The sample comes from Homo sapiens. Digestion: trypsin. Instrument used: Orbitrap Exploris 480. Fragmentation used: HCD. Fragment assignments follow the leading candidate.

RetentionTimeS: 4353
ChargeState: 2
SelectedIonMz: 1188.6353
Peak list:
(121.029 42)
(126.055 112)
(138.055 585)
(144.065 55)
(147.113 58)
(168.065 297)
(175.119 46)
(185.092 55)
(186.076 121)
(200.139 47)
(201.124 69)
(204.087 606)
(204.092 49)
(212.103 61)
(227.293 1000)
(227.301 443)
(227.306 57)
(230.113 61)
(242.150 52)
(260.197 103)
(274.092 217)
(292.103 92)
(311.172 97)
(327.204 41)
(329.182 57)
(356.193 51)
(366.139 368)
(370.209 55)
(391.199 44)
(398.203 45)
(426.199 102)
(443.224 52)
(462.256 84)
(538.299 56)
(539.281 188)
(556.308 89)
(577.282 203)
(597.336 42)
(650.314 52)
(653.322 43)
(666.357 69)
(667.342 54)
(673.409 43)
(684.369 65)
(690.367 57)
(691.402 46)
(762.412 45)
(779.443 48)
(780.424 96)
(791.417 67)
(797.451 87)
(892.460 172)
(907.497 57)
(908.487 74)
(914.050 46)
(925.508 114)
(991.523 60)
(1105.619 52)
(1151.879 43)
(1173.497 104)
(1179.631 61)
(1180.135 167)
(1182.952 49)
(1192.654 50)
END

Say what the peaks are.
147.113 y1, 260.197 y2, 462.256 y4, 577.282 y5, 690.367 y6, 791.417 y7, 892.460 y8, 991.523 y9, 230.113 b2, 329.182 b3, 443.224 b4, 556.308 b5, 684.369 b6, 797.451 b7, 925.508 b8, 212.103 b2-18, 311.172 b3-18, 426.199 b4-17, 538.299 b5-18, 539.281 b5-17, 666.357 b6-18, 667.342 b6-17, 779.443 b7-18, 780.424 b7-17, 907.497 b8-18, 908.487 b8-17, 1179.631 parent-18^2, 327.204 VNL internal, 356.193 NLQ internal, 370.209 QLQ internal, 1180.135 parent-18^2+i

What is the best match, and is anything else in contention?
QTVNLQLQPYSLVTTLN(+0.98)SDLK
P(correct): 0.99

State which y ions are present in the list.
y1, y2, y4, y5, y6, y7, y8 and y9.

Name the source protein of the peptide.
Apolipoprotein B-100 (APOB, P04114), residues 1782 to 1802.

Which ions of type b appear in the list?
b2, b3, b4, b5, b6, b7 and b8.

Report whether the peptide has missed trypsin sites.
None were missed.